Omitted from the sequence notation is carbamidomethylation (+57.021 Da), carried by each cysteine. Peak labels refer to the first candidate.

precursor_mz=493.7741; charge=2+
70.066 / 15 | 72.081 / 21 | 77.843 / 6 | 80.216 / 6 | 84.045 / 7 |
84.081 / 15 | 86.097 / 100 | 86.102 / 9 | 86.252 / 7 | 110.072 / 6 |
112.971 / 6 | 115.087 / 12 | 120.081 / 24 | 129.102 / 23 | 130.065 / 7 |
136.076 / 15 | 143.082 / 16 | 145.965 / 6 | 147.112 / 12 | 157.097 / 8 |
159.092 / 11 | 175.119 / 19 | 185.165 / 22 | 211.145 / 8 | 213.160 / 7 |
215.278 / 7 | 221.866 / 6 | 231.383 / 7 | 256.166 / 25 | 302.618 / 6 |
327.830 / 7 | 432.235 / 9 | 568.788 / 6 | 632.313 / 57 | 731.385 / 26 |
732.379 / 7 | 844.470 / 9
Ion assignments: [(175.119, "y1"), (432.235, "y3"), (632.313, "y5"), (731.385, "y6"), (844.470, "y7"), (143.082, "b2"), (256.166, "b3"), (115.087, "a2"), (185.165, "LV-CO internal"), (213.160, "LV internal"), (72.081, "V immonium"), (84.045, "E-H2O immonium"), (86.097, "L/I immonium"), (159.092, "W immonium")]
Putative peptide: AALVAEWAR [firm]
Elemental formula: C45H71N13O12
Explained intensity: 61%
Cleavages seen: 5 of 8
Taxon: Aspergillus brasiliensis
Precursor neutral mass: 985.534 Da

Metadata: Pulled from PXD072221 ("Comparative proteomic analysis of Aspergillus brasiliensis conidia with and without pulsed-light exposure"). Sample: Aspergillus brasiliensis CBS 101740. The sample: strain: CBS 101740; material: conidia; treatment: pulsed light; dose: 1.24 J/cm2. The sample was digested using trypsin. The peptides were measured on Q Exactive HF.